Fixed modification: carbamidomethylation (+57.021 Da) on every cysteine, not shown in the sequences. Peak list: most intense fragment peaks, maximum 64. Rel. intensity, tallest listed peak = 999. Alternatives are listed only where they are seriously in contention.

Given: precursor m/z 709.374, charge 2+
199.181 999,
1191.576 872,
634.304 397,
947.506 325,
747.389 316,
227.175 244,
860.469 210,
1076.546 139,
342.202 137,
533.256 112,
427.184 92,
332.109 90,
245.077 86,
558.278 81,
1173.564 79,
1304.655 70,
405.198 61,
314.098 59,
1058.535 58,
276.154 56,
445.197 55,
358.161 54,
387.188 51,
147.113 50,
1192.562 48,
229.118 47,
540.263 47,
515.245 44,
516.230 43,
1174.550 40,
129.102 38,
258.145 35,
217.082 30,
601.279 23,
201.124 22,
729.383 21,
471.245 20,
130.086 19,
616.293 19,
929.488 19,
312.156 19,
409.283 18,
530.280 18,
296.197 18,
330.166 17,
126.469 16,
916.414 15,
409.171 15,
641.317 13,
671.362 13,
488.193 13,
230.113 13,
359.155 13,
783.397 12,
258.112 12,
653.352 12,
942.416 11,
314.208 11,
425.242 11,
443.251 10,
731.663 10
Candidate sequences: {"LIDESLLTQEEK": "99%"}
Modifications: none
Chemical formula: C61H104N14O24
Theoretical neutral mass: 1416.7348 Da
Matched intensity: 93%
Bonds covered: 11 of 11
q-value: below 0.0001
Protein match: Probable Xaa-Pro aminopeptidase P (SMACR_08089, A0A8S8ZKU6)
Location: 639-650
Species: Sordaria macrospora
Neutral mass: 1416.733 Da
Residues the ladder does not order: none
Peak assignments: 129.102 y1-H2O+ | 130.086 y1-NH3+ | 147.113 y1+ | 199.181 a2+ | 201.124 internal SL | 217.082 internal ES | 227.175 b2+ | 229.118 internal ID | 230.113 internal TQ | 245.077 internal DE | 258.145 y2-H2O+ | 276.154 y2+ | 312.156 internal ESL-H2O | 314.098 internal DES-H2O | 314.208 a3+ | 330.166 internal ESL | 332.109 internal DES | 342.202 b3+ | 358.161 internal IDE | 359.155 internal TQE | 387.188 y3-H2O+ | 405.198 y3+ | 443.251 a4+ | 471.245 b4+ | 515.245 y4-H2O+ | 516.230 y4-NH3+ | 530.280 a5+ | 533.256 y4+ | 540.263 b5-H2O+ | 558.278 b5+ | 616.293 y5-H2O+ | 634.304 y5+ | 653.352 b6-H2O+ | 671.362 b6+ | 729.383 y6-H2O+ | 747.389 y6+ | 860.469 y7+ | 929.488 y8-H2O+ | 947.506 y8+ | 1058.535 y9-H2O+ | 1076.546 y9+ | 1173.564 y10-H2O+ | 1174.550 y10-NH3+ | 1191.576 y10+ | 1304.655 y11+

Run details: This sample is of Sordaria macrospora origin. Experimental condition: strain: R19027 (wild type); genotype: wild type; genome: PRJNA391581; material: mycelium; time: 7 days; medium: BMM liquid medium; method: trypsin digestion, pH 8. The proteins were cleaved with trypsin.